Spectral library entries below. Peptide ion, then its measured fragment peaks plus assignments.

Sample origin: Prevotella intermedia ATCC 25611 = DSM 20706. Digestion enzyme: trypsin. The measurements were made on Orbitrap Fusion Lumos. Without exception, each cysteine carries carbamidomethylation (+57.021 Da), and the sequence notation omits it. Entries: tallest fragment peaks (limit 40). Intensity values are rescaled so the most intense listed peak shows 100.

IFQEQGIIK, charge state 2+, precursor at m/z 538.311
{84.0811, 7} <imm K-NH3>, {86.0936, 7}, {86.0968, 100} <imm L/I>, {101.0714, 14} <imm Q>, {110.0718, 7}, {120.0814, 64} <imm F>, {129.1030, 17} <y1-H2O>, {130.0870, 9} <y1-NH3>, {131.1186, 6}, {136.0765, 5}
{143.1188, 6}, {147.1138, 21} <y1>, {165.1033, 5}, {175.1202, 5}, {233.1667, 67} <a2>, {242.1520, 6}, {258.1105, 5} <int(QE)>, {260.1991, 20} <y2>, {261.1619, 15} <b2>, {276.1366, 12} <int(FQ)>
{299.1740, 4} <int(QGI)>, {382.2118, 5}, {399.2330, 12} <y7-H2O^2+>, {426.1656, 12}, {430.3063, 14} <y4>, {473.2569, 6} <y8-NH3^2+>, {481.7734, 5} <y8^2+>, {511.2562, 5}, {541.3406, 6} <y5-NH3>, {556.2780, 7}
{558.3665, 12} <y5>, {669.3992, 5} <y6-H2O>, {687.4099, 34} <y6>, {705.3959, 5}, {797.4585, 11} <y7-H2O>, {798.4447, 35} <y7-NH3>, {815.4696, 51} <y7>, {834.4435, 13}, {945.4902, 5}, {962.5380, 34} <y8>
P(correct): 99%

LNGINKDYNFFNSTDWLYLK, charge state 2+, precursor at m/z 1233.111
{120.0805, 18} <imm F>, {129.1020, 46} <y1-H2O>, {130.0860, 14} <y1-NH3>, {136.0755, 27} <imm Y>, {147.1125, 42} <y1>, {159.0915, 50} <imm W>, {183.1126, 13}, {226.1185, 22}, {228.1343, 41} <b2>, {243.0976, 23}
{243.1454, 27} <int(NK)>, {249.1598, 20} <int(LY-CO)>, {260.1970, 49} <y2>, {277.1546, 22} <int(LY)>, {285.1559, 100} <b3>, {300.1710, 19} <int(WL)>, {352.2349, 15}, {353.2186, 24}, {370.2450, 16}, {423.2607, 64} <y3>
{463.2344, 13} <int(WLY)>, {536.3452, 31} <y4>, {558.2893, 18}, {722.4246, 42} <y5>, {738.3805, 14} <b7-NH3>, {755.4055, 17} <b7>, {837.4537, 13} <y6>, {889.5127, 18}, {1004.5386, 17}, {1025.5317, 14} <y8>
{1032.5116, 16} <b9>, {1139.5720, 21} <y9>, {1286.6440, 23} <y10>, {1377.7089, 24}, {1433.7125, 16} <y11>, {1525.8021, 27}, {1547.7500, 17} <y12>, {1710.8013, 15}, {1711.8367, 15}, {1743.7946, 18} <b15>
P(correct): 99%

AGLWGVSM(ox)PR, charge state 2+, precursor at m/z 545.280
{86.0961, 75} <imm L/I>, {101.0706, 6} <a2>, {120.0806, 10}, {129.0656, 15} <b2>, {129.1020, 17}, {130.0860, 9}, {143.1176, 8}, {147.1126, 17}, {159.0915, 75} <imm W>, {173.1284, 7}
{175.1189, 9} <y1>, {197.1283, 12}, {199.1803, 7}, {201.1232, 11}, {215.1389, 16}, {242.1499, 12} <b3>, {244.0927, 32}, {260.1969, 7}, {272.1731, 15} <y2>, {300.1707, 7} <int(LW)>
{357.2495, 13}, {416.1941, 29} <y7-NH3^2+>, {424.7080, 9} <y7^2+>, {428.2287, 12} <b4>, {442.2400, 9} <y4-CH4SO>, {445.7404, 10}, {506.2388, 31} <y4>, {541.3086, 9} <y5-CH4SO>, {598.3301, 57} <y6-CH4SO>, {605.3068, 17} <y5>
{618.3276, 19}, {662.3282, 100} <y6>, {667.4135, 11}, {675.3305, 10}, {731.4108, 24}, {784.4083, 31} <y7-CH4SO>, {793.4189, 8}, {844.4943, 7}, {845.4343, 7}, {848.4067, 30} <y7>
P(correct): 99%

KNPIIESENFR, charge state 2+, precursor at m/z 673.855
{101.1069, 4} <a1>, {115.0861, 3}, {129.1018, 64}, {136.0753, 5}, {143.0811, 6}, {147.1124, 4}, {175.1185, 8} <y1>, {183.1487, 17} <int(PI-CO)>, {184.1077, 4}, {198.1233, 4}
{200.1390, 5}, {208.1077, 8}, {209.0916, 11}, {211.1437, 14} <int(PI)>, {226.1183, 20} <b2-NH3>, {235.1073, 4}, {239.1136, 4}, {243.1449, 14} <b2>, {250.1183, 4}, {260.0875, 8}
{308.1604, 4}, {325.1870, 6} <int(NPI)>, {373.1713, 5}, {384.1511, 7}, {402.1620, 6}, {436.2294, 5} <y3>, {497.2355, 5}, {515.2458, 5}, {552.7877, 12} <y9^2+>, {652.3044, 17} <y5>
{665.3407, 4} <p-NH3^2+>, {718.3723, 60}, {781.3467, 27} <y6>, {831.4557, 17}, {894.4301, 51} <y7>, {944.5421, 4}, {1007.5137, 12} <y8>, {1104.5664, 100} <y9>, {1218.6100, 15} <y10>, {1229.5785, 8}
P(correct): 99%

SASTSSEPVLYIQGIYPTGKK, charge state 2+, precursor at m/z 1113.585
{129.1017, 9} <y1-H2O>, {159.0760, 16} <b2>, {169.1330, 12} <int(PV-CO)>, {171.0759, 11} <int(ST-H2O)>, {186.1234, 9} <int(GK)>, {189.0865, 10} <int(ST)>, {197.1280, 15} <int(PV)>, {228.0975, 14} <b3-H2O>, {258.1076, 11}, {310.2121, 25} <int(PVL)>
{311.1344, 10}, {329.1454, 25} <b4-H2O>, {332.2294, 11} <y3>, {357.1399, 9}, {380.1559, 10}, {384.2240, 28} <int(PTGK)>, {398.1665, 17}, {402.2347, 9}, {416.1768, 15} <b5-H2O>, {445.2810, 9}
{467.1874, 11}, {473.2754, 26} <int(PVLY)>, {485.1989, 10}, {530.3294, 100} <y5>, {547.2864, 10}, {596.2316, 12}, {614.2421, 16}, {632.2512, 9} <b7-H2O>, {693.3924, 67} <y6>, {714.4171, 8} <int(PVLYIQ)>
{771.4407, 11}, {863.4976, 45} <y8>, {884.5230, 10}, {974.5277, 22} <y9-NH3>, {991.5546, 28} <y9>, {1104.6398, 33} <y10>, {1267.7039, 41} <y11>, {1380.7869, 26} <y12>, {1576.9075, 77} <y14>, {1705.9475, 10} <y15>
P(correct): 99%